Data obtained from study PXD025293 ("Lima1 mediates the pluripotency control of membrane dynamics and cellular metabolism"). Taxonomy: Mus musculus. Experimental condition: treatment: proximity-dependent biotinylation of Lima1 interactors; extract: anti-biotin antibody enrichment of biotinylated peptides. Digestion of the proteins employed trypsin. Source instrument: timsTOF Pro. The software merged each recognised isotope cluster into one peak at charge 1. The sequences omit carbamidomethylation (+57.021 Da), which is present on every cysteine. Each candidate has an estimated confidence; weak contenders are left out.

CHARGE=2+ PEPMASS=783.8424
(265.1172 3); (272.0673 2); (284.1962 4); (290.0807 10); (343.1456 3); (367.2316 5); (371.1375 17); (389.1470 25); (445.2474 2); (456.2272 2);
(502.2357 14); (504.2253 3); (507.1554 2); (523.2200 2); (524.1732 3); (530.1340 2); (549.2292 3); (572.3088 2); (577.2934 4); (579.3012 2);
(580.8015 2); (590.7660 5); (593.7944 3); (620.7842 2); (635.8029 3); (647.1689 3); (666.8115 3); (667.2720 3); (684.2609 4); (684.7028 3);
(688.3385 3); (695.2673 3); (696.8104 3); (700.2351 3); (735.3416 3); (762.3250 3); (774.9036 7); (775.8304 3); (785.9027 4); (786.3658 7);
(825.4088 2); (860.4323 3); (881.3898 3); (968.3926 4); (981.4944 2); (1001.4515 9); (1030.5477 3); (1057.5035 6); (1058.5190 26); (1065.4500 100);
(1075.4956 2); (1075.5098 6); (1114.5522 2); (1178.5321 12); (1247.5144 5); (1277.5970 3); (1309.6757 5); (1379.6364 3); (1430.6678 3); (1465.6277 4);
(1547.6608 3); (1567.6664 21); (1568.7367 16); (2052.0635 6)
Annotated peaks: {"523.22": "y5", "968.39": "y10", "1065.45": "y11 +P", "1178.53": "y12 +L", "1277.60": "y13 +V", "290.08": "b2 +EC", "389.15": "b3 +V", "502.24": "b4 +L", "1001.45": "y11-CH4SO", "272.07": "b2-H2O", "371.14": "b3-H2O", "367.23": "int. VLPG"}
Hits:
- ECVLPGGETTGDM(+15.99)GK - 90%
Mods: oxidation on M13 | Molecular formula: C62H103N17O26S2 | Theoretical neutral mass: 1565.6702 Da | Precursor error: +0.1 ppm | Backbone bonds with an ion: 5 of 14 | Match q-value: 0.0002 | Source protein: DNA mismatch repair protein Msh2 (Msh2, P43247) | Position in protein: 198-212 | Organism: Mus musculus | Neutral mass: 1565.670 Da | Residues whose order the peaks leave open: E1-C2, G6-T10, G11-K15